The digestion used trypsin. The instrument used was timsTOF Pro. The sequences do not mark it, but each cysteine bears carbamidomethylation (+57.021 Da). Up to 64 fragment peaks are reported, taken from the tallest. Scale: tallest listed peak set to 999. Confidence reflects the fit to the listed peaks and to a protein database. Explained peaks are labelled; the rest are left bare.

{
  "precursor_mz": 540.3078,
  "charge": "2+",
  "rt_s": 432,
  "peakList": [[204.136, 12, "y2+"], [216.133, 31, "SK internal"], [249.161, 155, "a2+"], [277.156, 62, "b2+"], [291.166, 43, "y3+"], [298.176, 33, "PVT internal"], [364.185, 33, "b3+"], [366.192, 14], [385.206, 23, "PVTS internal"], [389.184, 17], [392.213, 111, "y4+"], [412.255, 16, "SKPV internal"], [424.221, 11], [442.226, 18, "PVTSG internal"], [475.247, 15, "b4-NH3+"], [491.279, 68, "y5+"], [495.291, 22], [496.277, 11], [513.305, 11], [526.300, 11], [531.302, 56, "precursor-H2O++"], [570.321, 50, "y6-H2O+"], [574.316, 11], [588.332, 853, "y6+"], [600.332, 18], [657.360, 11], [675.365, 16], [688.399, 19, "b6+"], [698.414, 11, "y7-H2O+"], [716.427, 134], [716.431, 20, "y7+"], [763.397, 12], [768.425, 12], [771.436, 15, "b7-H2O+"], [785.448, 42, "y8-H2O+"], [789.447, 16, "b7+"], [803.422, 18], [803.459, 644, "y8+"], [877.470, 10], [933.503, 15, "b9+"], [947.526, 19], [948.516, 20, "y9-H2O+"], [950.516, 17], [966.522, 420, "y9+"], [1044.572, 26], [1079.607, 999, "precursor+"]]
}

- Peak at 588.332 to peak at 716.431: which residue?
  A residue mass of 128.095, that of lysine (K), matches the observed gap of 128.099.

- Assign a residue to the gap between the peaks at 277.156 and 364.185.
  A difference of 87.029 is observed; it matches serine (S), residue mass 87.032.

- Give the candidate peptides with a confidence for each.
  LYSKPVTSGK, 0.99